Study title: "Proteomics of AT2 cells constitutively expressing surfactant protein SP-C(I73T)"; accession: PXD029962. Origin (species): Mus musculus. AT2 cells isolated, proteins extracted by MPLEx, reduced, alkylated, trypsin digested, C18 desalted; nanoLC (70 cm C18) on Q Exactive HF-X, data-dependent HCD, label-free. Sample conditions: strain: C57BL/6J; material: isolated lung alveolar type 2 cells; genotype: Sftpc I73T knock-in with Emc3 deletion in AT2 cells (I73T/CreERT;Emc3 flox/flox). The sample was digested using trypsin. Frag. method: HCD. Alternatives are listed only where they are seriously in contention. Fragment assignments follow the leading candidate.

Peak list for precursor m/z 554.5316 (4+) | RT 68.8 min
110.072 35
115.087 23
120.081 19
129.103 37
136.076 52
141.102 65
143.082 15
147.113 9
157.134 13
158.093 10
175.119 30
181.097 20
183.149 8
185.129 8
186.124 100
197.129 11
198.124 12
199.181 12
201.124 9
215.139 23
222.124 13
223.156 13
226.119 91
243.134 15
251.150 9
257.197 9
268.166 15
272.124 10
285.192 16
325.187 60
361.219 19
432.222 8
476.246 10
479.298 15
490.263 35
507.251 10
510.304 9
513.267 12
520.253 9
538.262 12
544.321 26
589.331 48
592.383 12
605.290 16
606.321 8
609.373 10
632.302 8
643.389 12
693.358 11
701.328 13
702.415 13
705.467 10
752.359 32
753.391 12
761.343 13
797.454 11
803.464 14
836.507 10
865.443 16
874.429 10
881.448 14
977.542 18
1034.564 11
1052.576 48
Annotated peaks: 175.119 is y1+ | 544.321 is y5+ | 643.389 is y6+ | 251.150 is b2+ | 538.262 is b5+ | 701.328 is b6+ | 158.093 is y1-NH3+ | 520.253 is b5-H2O+ | 223.156 is a2+ | 110.072 is imm H | 136.076 is imm Y
Interpretation: HIDTAYVYQTENHVGQAIR (strong, 90%)
Formula: C97H147N29O31
Explained intensity: 17%
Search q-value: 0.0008
Measured neutral mass: 2214.097 Da
Order not shown by the fragments: H1-I2, D3-A5, V7-H13, G15-I18